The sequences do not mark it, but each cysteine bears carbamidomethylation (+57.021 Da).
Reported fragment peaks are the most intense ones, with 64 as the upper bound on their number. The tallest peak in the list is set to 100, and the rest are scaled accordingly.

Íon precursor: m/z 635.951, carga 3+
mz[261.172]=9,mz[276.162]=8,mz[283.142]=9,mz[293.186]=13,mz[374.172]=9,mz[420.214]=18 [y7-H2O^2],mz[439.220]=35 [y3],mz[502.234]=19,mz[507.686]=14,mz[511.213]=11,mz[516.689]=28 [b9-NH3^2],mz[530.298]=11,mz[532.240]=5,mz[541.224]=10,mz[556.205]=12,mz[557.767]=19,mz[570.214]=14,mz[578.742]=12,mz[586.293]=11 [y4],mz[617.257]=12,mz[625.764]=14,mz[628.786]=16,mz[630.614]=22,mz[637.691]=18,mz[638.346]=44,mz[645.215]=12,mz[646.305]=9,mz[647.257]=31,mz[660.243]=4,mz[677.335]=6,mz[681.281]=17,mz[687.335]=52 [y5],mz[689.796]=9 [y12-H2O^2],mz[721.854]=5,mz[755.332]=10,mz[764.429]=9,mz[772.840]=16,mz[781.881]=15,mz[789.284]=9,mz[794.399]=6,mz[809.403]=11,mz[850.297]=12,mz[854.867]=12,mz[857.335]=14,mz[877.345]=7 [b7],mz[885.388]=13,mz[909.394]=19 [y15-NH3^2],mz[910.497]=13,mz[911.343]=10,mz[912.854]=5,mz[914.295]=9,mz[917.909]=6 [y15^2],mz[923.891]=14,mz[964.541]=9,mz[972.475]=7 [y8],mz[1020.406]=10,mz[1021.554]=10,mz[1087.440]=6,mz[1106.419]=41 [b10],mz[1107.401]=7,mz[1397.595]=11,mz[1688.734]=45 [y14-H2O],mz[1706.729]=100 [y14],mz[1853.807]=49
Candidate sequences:
1. AQYFHDDGDGITFYEK, 0.99
Share of listed intensity explained: 36% | Precursor neutral mass: 1904.831 Da

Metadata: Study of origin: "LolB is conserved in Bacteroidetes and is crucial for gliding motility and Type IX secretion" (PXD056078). Sample from Flavobacterium johnsoniae. Digestion of the proteins employed trypsin. Analysis was carried out on timsTOF Pro.